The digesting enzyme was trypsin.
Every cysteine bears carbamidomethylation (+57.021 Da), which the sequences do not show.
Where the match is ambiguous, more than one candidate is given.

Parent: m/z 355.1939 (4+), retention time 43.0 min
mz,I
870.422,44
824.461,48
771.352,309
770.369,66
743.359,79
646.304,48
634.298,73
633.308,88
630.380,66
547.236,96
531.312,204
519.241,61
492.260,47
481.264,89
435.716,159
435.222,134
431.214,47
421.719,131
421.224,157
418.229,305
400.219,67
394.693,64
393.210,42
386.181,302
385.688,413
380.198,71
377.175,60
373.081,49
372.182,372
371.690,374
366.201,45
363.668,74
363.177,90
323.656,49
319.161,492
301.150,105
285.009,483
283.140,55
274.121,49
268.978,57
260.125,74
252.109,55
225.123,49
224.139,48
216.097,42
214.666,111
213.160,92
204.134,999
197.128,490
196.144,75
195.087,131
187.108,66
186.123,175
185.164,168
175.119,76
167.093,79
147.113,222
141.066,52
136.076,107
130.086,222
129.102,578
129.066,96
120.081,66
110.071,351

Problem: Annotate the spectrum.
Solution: 147.113 = y1, 204.134 = y2, 319.161 = y3, 418.229 = y4, 531.312 = y5, 630.380 = y6, 824.461 = y8, 481.264 = y9++, 394.693 = b7++, 129.102 = y1-H2O, 130.086 = y1-NH3, 186.123 = y2-H2O, 187.108 = y2-NH3, 301.150 = y3-H2O, 400.219 = y4-H2O, 224.139 = b2-H2O, 225.123 = b2-NH3, 633.308 = b6-H2O, 634.298 = b6-NH3, 770.369 = b7-H2O, 771.352 = b7-NH3, 385.688 = b7-H2O++, 386.181 = b7-NH3++, 870.422 = b8-NH3, 435.222 = b8-H2O++, 435.716 = b8-NH3++, 492.260 = b9-NH3++, 167.093 = HG-CO internal, 185.164 = VL-CO internal, 195.087 = HG internal, 213.160 = VL internal, 216.097 = TN internal, 252.109 = NH internal, 431.214 = HGHV internal, 110.071 = H immonium

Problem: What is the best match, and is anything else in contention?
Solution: QLTNHGHVLVDGK
Certainty: confident, 99%

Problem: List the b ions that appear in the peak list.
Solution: b7.

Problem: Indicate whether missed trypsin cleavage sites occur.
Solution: No missed cleavages.

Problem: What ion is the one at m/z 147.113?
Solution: m/z 147.113, ion y1, the last residue (K), charge 1+.

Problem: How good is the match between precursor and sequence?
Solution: By calculation the m/z is 355.1941, which means an error of -0.6 ppm.